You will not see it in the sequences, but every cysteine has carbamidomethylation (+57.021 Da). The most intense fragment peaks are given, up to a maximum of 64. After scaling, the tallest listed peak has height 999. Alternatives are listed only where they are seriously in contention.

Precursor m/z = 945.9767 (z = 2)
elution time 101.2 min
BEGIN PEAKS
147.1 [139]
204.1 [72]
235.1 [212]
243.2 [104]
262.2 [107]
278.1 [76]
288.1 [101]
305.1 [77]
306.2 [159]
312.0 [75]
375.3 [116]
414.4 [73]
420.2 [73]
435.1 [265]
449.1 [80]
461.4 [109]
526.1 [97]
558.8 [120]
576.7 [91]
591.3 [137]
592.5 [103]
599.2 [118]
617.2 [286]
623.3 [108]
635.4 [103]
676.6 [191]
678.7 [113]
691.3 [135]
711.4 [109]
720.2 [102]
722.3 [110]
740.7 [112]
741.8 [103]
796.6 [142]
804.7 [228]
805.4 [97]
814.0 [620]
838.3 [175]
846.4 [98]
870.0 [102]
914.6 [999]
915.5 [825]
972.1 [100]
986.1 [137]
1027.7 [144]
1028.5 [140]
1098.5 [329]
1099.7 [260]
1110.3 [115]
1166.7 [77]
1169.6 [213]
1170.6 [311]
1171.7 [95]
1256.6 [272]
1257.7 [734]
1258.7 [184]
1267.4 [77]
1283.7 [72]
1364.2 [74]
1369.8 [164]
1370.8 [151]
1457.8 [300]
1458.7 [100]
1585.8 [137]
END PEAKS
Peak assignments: 262.2 -> y2 +SR; 375.3 -> y3 +I; 914.6 -> y8; 1027.7 -> y9 +L; 1098.5 -> y10 +A; 1169.6 -> y11 +A; 1369.8 -> y13 +LS; 1585.8 -> y15 +ES; 235.1 -> b2 +M[+15.9949]S; 306.2 -> b3 +A; 435.1 -> b4 +E; 635.4 -> b6 +SL; 722.3 -> b7 +S; 676.6 -> y13-H2O 2+; 288.1 -> b3-H2O; 846.4 -> b9-H2O; 278.1 -> a3; 617.2 -> y5 or b6-H2O; 1256.6 -> y12 or b13-H2O; 1099.7 -> y10 isotope; 1370.8 -> y13 isotope
Top candidate: M[+15.9949]SAESLSAALPEALEISR
Reliability: 99%
PTMs: oxidation on M1
Formula: C79H135N21O30S
Calculated mass: 1889.9404 Da
Precursor error: -0.8 ppm
Intensity explained: 39%
Backbone bonds with an ion: 11 of 17
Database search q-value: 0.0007
Precursor neutral mass: 1889.939 Da
Stretches of unproven order: M1-S2, P11-E15, S17-R18

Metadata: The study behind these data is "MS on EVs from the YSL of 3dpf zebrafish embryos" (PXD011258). Origin (species): Danio rerio. Sample conditions: material: extracellular vesicles. Enzyme used for proteolysis: trypsin. How were the spectra acquired? On LTQ Orbitrap, using HCD. Low-resolution MS/MS; allow 0.5 m/z on fragment masses.